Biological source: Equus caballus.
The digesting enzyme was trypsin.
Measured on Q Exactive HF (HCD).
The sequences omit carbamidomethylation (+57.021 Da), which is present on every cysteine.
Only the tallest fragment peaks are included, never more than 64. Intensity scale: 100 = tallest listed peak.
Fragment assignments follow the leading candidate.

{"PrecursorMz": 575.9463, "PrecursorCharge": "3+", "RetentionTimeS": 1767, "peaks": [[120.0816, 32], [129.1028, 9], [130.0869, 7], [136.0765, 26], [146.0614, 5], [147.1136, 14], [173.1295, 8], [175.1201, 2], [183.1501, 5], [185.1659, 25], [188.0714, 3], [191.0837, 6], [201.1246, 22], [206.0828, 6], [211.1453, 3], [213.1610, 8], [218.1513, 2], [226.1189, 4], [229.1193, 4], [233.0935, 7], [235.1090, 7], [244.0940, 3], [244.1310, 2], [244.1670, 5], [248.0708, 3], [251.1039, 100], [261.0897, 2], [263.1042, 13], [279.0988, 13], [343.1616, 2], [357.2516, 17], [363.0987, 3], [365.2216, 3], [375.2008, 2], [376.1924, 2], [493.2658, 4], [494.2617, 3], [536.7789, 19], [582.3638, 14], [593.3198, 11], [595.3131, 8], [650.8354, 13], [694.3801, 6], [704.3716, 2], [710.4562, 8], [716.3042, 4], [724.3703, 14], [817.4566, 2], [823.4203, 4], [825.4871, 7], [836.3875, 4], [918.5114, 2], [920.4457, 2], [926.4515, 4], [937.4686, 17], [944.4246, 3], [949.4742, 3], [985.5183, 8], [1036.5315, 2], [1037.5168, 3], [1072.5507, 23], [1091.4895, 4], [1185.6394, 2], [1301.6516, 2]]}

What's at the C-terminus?
That is lysine (K).

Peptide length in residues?
The peptide is 14 residues long.

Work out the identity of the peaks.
[(147.1136, "y1"), (357.2516, "y3"), (582.3638, "y5"), (710.4562, "y6"), (825.4871, "y7"), (985.5183, "y8"), (493.2658, "y8(2+)"), (1072.5507, "y9"), (536.7789, "y9(2+)"), (1185.6394, "y10"), (593.3198, "y10(2+)"), (650.8354, "y11(2+)"), (724.3703, "y12(2+)"), (279.0988, "b2"), (129.1028, "y1-H2O"), (130.0869, "y1-NH3"), (261.0897, "b2-H2O"), (251.1039, "a2"), (173.1295, "IS-CO internal"), (183.1501, "PI-CO internal"), (201.1246, "IS internal"), (211.1453, "PI internal"), (226.1189, "PQ internal"), (229.1193, "DI internal"), (235.1090, "FD-CO internal"), (244.1310, "DK internal"), (248.0708, "SC internal"), (263.1042, "FD internal"), (363.0987, "SCD internal"), (120.0816, "imm F"), (136.0765, "imm Y")]

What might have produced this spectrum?
1. DYFDISCDKPQPIK (99%)

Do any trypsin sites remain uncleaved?
No.

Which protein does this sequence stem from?
Uncharacterized protein (A0A9L0TAT0), residues 171 to 184; it is shared, with other genes numbering 2.

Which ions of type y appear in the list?
y1, y3, y5, y6, y7, y8, y9, y10, y11 and y12.